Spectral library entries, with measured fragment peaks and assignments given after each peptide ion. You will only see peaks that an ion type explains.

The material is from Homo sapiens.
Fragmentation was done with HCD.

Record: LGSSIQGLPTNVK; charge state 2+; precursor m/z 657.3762
129.103 6 y(1)-H2O
130.087 4 y(1)-NH3
143.118 4 a(2)
145.061 4 GS internal
147.113 7 y(1)
171.113 19 b(2)
173.129 9 SI-CO internal
181.098 4 PT-H2O internal
183.113 2 SI-H2O internal
186.088 4 QG internal
199.107 2 PT internal
201.123 6 SI internal
216.098 2 TN internal
240.134 10 b(3)-H2O
242.150 6 IQ internal
246.182 4 y(2)
258.145 7 b(3)
295.141 8 PTN-H2O internal
299.172 18 IQG internal
313.151 21 PTN internal
317.182 6 a(4)
327.167 26 b(4)-H2O
343.198 7 y(3)-NH3
345.177 6 b(4)
360.225 10 y(3)
412.259 7 IQGL internal
430.269 8 a(5)
440.252 5 b(5)-H2O
458.262 2 b(5)
461.272 4 y(4)
540.316 16 y(5)-H2O
541.303 10 y(5)-NH3
558.326 100 y(5)
671.408 11 y(6)
728.431 53 y(7)
838.477 12 y(8)-H2O
839.466 36 y(8)-NH3
856.492 12 y(8)
969.576 8 y(9)
1056.606 4 y(10)
Confidence: high, 99%

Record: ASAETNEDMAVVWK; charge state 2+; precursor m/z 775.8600
129.102 40 y(1)-H2O
130.087 16 y(1)-NH3
131.081 9 a(2)
141.065 11 b(2)-H2O
147.113 35 y(1)
159.078 7 b(2)
159.092 11 imm. W
201.087 42 AE internal
212.103 21 b(3)-H2O
217.083 8 ED-CO internal
244.094 9 NE internal
245.078 8 ED internal
333.192 100 y(2)
432.260 81 y(3)
442.195 12 b(5)-H2O
531.330 19 y(4)
602.368 15 y(5)
848.433 42 y(7)
977.475 15 y(8)
1091.521 21 y(9)
1192.569 47 y(10)
Confidence: high, 99%